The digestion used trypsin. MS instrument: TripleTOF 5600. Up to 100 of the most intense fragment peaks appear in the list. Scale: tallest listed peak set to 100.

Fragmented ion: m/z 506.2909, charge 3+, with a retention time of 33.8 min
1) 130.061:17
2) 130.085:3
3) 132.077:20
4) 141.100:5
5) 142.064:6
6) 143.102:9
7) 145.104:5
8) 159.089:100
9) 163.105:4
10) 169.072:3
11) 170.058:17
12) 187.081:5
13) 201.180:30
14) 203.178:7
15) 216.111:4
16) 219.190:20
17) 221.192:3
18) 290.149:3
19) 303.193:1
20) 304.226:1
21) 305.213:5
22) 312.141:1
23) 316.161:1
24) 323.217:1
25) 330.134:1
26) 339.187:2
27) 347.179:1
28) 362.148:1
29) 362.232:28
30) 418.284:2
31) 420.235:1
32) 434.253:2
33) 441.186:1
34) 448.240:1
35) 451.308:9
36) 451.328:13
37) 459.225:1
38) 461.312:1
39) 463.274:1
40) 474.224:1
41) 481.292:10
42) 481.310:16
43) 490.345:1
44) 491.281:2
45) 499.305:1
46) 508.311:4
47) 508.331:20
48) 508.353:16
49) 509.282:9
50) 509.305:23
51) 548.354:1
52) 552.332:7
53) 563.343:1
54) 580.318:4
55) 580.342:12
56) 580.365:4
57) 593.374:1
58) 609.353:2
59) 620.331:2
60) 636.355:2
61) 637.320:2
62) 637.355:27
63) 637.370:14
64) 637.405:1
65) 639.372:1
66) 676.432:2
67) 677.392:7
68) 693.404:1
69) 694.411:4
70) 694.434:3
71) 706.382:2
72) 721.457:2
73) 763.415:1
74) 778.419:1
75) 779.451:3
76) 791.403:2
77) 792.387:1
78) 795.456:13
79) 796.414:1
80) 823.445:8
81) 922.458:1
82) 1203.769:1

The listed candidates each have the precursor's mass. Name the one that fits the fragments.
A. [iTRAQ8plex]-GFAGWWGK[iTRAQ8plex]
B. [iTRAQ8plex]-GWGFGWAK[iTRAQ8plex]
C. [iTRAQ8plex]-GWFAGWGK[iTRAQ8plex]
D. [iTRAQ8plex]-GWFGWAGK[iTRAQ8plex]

(A)
Matched b and y ions per candidate: 7 for A, 1 for B, 4 for C and 2 for D.

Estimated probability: 0.99
Fragment assignments: immonium W at 159.089, tag ion at 305.213, b1 at 362.232, y1 at 451.308, a2 at 481.310, b2-H2O at 491.281, y2 at 508.331, b2 at 509.305, a3 at 552.332, b3 at 580.342, b4 at 637.355, y3-NH3 at 677.392, y3 at 694.411, b5 at 823.445